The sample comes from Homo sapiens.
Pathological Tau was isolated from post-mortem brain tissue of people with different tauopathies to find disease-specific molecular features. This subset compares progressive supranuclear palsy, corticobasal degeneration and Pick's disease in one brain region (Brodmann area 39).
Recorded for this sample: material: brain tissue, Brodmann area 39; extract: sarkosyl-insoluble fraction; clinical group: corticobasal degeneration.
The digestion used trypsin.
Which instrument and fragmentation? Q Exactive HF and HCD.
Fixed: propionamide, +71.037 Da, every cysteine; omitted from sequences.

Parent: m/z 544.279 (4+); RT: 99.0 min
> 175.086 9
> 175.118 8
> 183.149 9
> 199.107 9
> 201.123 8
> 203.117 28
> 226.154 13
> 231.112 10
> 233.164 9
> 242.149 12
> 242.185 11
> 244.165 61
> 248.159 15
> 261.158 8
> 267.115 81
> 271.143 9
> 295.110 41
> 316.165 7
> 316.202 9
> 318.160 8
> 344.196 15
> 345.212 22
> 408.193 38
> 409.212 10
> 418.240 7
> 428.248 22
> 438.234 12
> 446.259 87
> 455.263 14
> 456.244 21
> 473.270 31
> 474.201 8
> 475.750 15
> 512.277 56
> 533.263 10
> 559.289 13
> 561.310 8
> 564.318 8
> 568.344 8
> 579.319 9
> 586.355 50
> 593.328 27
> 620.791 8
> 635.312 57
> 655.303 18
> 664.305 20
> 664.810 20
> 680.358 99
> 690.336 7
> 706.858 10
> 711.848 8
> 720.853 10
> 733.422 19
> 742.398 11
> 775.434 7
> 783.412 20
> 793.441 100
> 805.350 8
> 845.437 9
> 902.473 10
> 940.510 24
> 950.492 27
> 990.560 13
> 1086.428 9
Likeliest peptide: LKGEMMDLQHGSLFLQTPK picked at isotope +1 (probable)
Modified residues: none
Formula: C96H157N25O28S2
Calculated monoisotopic mass: 2172.1071 Da
Source protein: L-lactate dehydrogenase B chain (LDHB, P07195)
Protein positions: 59-77
Protein's organism: Homo sapiens
Neutral mass: 2173.087 Da (M+1 peak)
Residues the ladder does not order: L1-K2, G3-E4, L8-Q9, P18-K19
What each peak is: 226.154 = y2-H2O; 242.185 = b2; 244.165 = y2; 271.143 = b5-H2O++; 345.212 = y3; 428.248 = b4; 455.263 = y4-H2O; 456.244 = y4-NH3; 473.270 = y4; 559.289 = b5; 564.318 = y10++; 568.344 = y5-H2O; 586.355 = y5; 620.791 = b11++; 655.303 = b12-H2O++; 664.305 = b12++; 664.810 = b12++ M+1; 690.336 = b6; 711.848 = b13-H2O++; 720.853 = b13++; 733.422 = y6; 742.398 = y13++; 805.350 = b7; 990.560 = y9